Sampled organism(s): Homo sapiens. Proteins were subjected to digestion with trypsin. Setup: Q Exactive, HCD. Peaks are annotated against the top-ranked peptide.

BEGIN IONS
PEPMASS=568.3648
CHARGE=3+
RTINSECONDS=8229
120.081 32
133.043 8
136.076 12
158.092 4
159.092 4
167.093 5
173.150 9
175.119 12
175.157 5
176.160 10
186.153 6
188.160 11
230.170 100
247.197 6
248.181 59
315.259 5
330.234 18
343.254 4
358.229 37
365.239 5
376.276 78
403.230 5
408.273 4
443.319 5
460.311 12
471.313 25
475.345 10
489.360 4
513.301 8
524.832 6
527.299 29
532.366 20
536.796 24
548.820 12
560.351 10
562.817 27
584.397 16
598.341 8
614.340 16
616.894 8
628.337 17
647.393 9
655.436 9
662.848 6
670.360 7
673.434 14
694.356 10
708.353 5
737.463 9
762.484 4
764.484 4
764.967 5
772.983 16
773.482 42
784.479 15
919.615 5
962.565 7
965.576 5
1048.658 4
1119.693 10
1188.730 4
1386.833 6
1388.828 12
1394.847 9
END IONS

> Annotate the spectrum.
y1 +K(+229.16) = 376.276 | y3 +WK(+229.16) = 919.615 | y3^2 = 460.311 | y4 +E = 1048.658 | y4^2 = 524.832 | y5 +A = 1119.693 | y5^2 = 560.351 | y6^2 +I = 616.894 | y7^2 +L = 673.434 | b1 +(+229.16)-Q = 358.229 | b2 +L = 471.313 | b3 +I = 584.397 | b4 +A = 655.436 | b5 +E = 784.479 | a1 = 330.234 | a2 = 443.319 | immonium W = 159.092 | cleaved tag = 230.170

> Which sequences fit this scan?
{"(+229.16)-QLIAEWK(+229.16)K(+229.16)": "very high"}

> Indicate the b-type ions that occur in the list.
b1, b2, b3, b4 and b5.